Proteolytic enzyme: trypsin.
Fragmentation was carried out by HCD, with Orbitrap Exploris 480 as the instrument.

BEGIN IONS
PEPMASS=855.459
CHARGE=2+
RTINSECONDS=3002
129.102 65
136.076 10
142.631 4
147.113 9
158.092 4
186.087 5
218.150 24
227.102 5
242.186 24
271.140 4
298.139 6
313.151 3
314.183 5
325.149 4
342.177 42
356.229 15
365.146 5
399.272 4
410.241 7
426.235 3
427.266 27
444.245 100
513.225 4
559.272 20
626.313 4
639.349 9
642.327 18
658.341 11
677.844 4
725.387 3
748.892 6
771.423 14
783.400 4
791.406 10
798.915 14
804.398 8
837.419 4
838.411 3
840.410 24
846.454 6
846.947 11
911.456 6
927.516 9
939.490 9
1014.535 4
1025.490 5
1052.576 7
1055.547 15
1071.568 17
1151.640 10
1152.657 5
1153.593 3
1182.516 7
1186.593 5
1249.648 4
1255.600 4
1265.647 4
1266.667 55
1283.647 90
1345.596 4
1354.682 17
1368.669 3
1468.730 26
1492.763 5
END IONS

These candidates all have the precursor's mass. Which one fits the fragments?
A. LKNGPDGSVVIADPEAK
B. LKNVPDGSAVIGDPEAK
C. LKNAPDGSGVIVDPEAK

LKNAPDGSGVIVDPEAK, listed as C. Matched fragment ions of the b and y series: 13 for A, 14 for B and 25 for C.

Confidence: 0.99
Annotated peaks: [(129.102, "y1-H2O"), (147.113, "y1"), (158.092, "internal-NA-CO"), (186.087, "internal-NA"), (218.150, "y2"), (227.102, "internal-PE"), (242.186, "b2"), (298.139, "internal-PEA"), (314.183, "internal-KNA"), (356.229, "b3"), (399.272, "a4"), (410.241, "b4-NH3"), (426.235, "y4-H2O"), (427.266, "b4"), (444.245, "y4"), (559.272, "y5"), (639.349, "b6"), (642.327, "y13²⁺"), (658.341, "y6"), (677.844, "y14²⁺"), (771.423, "y7"), (783.400, "b8"), (798.915, "y16²⁺"), (846.454, "precursor-H2O²⁺"), (846.947, "precursor-NH3²⁺"), (927.516, "y9"), (939.490, "b10"), (1052.576, "b11"), (1071.568, "y11"), (1151.640, "b12"), (1186.593, "y12"), (1249.648, "b13-NH3"), (1265.647, "y13-H2O"), (1266.667, "b13"), (1283.647, "y13"), (1354.682, "y14"), (1468.730, "y15"), (1492.763, "b15")]